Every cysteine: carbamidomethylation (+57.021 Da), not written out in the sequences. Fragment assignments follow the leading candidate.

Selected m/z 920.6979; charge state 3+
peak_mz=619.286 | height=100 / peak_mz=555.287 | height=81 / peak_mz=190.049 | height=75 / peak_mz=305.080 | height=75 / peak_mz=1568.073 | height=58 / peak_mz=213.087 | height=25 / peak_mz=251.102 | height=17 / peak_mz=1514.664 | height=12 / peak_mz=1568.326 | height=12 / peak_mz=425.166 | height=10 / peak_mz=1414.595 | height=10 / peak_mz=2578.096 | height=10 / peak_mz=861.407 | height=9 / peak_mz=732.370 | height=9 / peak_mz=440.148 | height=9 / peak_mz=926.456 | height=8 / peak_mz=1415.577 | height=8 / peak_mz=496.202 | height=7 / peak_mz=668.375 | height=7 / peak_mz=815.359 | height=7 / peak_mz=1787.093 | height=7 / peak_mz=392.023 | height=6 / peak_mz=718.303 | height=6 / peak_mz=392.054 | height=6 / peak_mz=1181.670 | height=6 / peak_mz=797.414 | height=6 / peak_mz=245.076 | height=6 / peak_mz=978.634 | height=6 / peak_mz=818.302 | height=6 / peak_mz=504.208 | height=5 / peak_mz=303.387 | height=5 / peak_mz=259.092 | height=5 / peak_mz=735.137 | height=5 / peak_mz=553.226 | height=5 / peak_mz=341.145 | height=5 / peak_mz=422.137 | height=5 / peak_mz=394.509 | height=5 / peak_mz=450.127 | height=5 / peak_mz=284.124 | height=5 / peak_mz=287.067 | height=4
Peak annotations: 284.124 (internal PDA), 287.067 (b2-H2O), 305.080 (b2), 341.145 (internal PDAG), 425.166 (internal PDPD), 440.148 (a3), 450.127 (b3-H2O), 496.202 (internal PDPDA), 504.208 (internal PDAGY), 553.226 (internal PDPDAG), 555.287 (y5-CH4SO), 619.286 (y5), 668.375 (y6-CH4SO), 732.370 (y6), 797.414 (y7-CH4SO), 861.407 (y7), 926.456 (y8-CH4SO), 1414.595 (y12-CH4SO)
Leading candidate: (+42.01)-M(+15.99)DYPDPDAGYVDEDEEEIPM(+15.99)AER
ID confidence: 0.60
Observed mass: 2759.072 Da

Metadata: Derived from Schistosoma mansoni. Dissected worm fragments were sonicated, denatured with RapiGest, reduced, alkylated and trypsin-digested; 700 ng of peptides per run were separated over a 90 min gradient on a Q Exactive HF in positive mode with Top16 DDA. Experimental condition: material: esophageal fragment of adult worm; time: adult, 45 days after mouse infection. Proteolysis: trypsin. The measurements were made on Q Exactive HF.